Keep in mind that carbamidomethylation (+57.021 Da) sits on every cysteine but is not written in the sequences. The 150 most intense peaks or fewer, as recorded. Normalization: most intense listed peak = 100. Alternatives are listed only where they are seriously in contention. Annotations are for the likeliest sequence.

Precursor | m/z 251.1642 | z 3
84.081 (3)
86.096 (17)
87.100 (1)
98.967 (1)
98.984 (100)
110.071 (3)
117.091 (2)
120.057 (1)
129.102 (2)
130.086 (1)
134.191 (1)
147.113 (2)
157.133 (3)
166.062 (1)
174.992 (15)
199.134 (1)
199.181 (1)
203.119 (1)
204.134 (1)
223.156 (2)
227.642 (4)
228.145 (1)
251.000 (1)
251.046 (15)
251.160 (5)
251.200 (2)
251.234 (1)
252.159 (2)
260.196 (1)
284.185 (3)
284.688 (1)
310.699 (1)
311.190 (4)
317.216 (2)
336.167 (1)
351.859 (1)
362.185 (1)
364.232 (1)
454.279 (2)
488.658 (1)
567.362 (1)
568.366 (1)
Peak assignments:
* 147.113 = y1
* 204.134 = y2
* 317.216 = y3
* 454.279 = y4
* 227.642 = y4 2+
* 567.362 = y5
* 284.185 = y5 2+
* 129.102 = y1-H2O
* 130.086 = y1-NH3
* 157.133 = a2
* 364.232 = int ILH
* 84.081 = imm. K-NH3
* 86.096 = imm. L/I
* 110.071 = imm. H
* 87.100 = imm. L/I iso1
* 228.145 = y4 2+ iso1
* 284.688 = y5 2+ iso1
* 568.366 = y5 iso1
Rank 1: AILHLGK (0.98)
Molecular formula: C35H62N10O8 | Calculated monoisotopic mass: 750.4752 Da | Precursor mass error: -5.9 ppm | Share of listed intensity explained: 23% | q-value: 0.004

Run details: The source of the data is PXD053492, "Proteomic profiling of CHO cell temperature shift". In terms of species, the sample is from Cricetulus griseus. Recorded for this sample: strain: CHO-K1 (monoclonal antibody producing); material: cells; medium: SFM-II; treatment: 37 °C (no shift). Peptides were produced with trypsin as the protease. Note that the data were acquired on Orbitrap Eclipse with HCD fragmentation.